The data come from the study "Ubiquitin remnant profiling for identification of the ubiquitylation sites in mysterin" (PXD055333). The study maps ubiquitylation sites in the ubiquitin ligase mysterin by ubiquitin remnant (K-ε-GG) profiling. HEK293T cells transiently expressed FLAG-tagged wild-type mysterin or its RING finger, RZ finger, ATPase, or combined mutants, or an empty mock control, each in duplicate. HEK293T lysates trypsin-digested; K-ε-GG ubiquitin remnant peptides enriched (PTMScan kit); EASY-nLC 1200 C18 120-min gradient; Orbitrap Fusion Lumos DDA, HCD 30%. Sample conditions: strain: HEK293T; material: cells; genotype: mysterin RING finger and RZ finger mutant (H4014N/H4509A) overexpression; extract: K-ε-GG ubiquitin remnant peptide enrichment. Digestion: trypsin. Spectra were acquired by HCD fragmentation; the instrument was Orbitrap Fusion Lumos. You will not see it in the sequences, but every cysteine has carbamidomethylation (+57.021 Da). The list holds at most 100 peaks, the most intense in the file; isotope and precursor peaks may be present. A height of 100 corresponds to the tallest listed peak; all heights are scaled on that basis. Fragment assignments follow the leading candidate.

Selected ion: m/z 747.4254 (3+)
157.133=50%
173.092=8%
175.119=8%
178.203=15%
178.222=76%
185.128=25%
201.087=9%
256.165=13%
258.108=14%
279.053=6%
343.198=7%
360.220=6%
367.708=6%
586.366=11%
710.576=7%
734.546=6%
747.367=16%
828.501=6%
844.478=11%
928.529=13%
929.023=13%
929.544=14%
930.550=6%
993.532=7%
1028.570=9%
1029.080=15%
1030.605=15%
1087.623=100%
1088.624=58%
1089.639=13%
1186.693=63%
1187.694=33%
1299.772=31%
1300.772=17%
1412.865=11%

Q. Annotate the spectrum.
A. y1 = 175.119; y5 = 586.366; y6 = 828.501; y7 = 929.544; y8 = 1030.605; y9 = 1087.623; y10 = 1186.693; y11 = 1299.772; y12 = 1412.865; y17^2+ = 928.529; y19^2+ = 1028.570; b2 = 185.128; b3 = 256.165; a2 = 157.133; int. AE-CO = 173.092; int. AE = 201.087; int. AEG = 258.108; y17^2+ isotope = 929.023; y7 isotope = 930.550; y19^2+ isotope = 1029.080; y9 isotope = 1088.624; y10 isotope = 1187.694; y11 isotope = 1300.772

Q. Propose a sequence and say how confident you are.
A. {"AIAEGLGSELLVGTTK(gg)NALLR": "99%"}

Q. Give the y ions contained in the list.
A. y1, y5, y6, y7, y8, y9, y10, y11, y12, y17 and y19.

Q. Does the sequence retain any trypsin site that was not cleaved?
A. Zero.

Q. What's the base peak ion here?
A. Ion y9 is the peak at m/z 1087.623: the last 9 residues (GTTKNALLR), charge 1+.

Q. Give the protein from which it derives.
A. Echinoderm microtubule-associated protein-like 3 (EML3, Q32P44), residues 562 to 582.